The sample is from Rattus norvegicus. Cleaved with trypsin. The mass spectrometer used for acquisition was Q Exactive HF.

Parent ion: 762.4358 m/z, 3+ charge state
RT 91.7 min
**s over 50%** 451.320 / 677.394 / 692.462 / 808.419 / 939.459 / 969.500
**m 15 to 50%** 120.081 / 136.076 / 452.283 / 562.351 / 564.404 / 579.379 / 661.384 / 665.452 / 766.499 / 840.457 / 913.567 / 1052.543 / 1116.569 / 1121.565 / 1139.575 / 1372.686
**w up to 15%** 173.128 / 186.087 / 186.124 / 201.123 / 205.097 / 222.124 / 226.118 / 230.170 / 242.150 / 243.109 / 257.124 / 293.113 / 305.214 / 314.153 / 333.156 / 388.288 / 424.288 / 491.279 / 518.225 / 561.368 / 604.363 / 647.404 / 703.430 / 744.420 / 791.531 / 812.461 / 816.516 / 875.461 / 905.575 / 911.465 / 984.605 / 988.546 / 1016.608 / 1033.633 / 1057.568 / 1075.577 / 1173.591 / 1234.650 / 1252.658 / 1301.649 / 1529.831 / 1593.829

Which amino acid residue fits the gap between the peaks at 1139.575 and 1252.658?
The residue matching the gap of 113.083 is leucine or isoleucine (L/I), residue mass 113.084.

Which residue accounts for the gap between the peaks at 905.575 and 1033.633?
Measured gap 128.058 versus residue mass 128.059: a match to glutamine (Q).

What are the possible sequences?
#1 (tmtpro)-GELGM(ox)MLSLQNVIQK(tmtpro) - firm, 99%

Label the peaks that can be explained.
m/z 451.320: y1 +K(tmtpro)
m/z 579.379: y2 +Q
m/z 692.462: y3 +I
m/z 791.531: y4 +V
m/z 905.575: y5 +N
m/z 1033.633: y6 +Q
m/z 491.279: b2 +(tmtpro)-GE
m/z 604.363: b3 +L
m/z 661.384: b4 +G
m/z 808.419: b5 +M(ox)
m/z 939.459: b6 +M
m/z 1052.543: b7 +L
m/z 1139.575: b8 +S
m/z 1252.658: b9 +L
m/z 1593.829: b12 +QNV
m/z 561.368: y2-H2O
m/z 562.351: y2-NH3
m/z 1016.608: y6-NH3
m/z 744.420: b5-CH4SO
m/z 875.461: b6-CH4SO
m/z 988.546: b7-CH4SO
m/z 1075.577: b8-CH4SO
m/z 1121.565: b8-H2O
m/z 1234.650: b9-H2O
m/z 1529.831: b12-CH4SO
m/z 911.465: a6
m/z 173.128: internal LS-CO
m/z 201.123: internal LS
m/z 242.150: internal LQ
m/z 243.109: internal QN
m/z 305.214: tag ion

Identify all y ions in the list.
y1, y2, y3, y4, y5 and y6.

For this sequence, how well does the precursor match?
With a calculated m/z of 762.4333, the error comes to +3.3 ppm.